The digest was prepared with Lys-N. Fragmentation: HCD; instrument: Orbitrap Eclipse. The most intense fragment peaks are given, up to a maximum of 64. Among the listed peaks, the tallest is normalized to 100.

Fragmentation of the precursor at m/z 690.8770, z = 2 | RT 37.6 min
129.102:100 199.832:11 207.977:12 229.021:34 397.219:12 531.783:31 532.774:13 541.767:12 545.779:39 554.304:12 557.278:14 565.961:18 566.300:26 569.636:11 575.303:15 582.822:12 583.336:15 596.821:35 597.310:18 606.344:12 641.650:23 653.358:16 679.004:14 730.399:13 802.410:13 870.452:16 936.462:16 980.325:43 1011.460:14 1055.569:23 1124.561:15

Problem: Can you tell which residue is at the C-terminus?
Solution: Glycine, i.e. G.

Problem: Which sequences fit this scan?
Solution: KKLDEAVAEAHLG 0.99

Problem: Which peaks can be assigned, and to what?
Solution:
397.219: y4
596.821: b11^2
597.310: y6
653.358: b12^2
1011.460: y10
1055.569: b10
1124.561: y11

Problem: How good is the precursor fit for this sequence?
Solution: The m/z should be 690.8777 in theory, so the error is -1.0 ppm.

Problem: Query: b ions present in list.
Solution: b10, b11 and b12.

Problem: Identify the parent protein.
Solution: Adenosylhomocysteinase (AHCY, P23526), residues 388 to 400.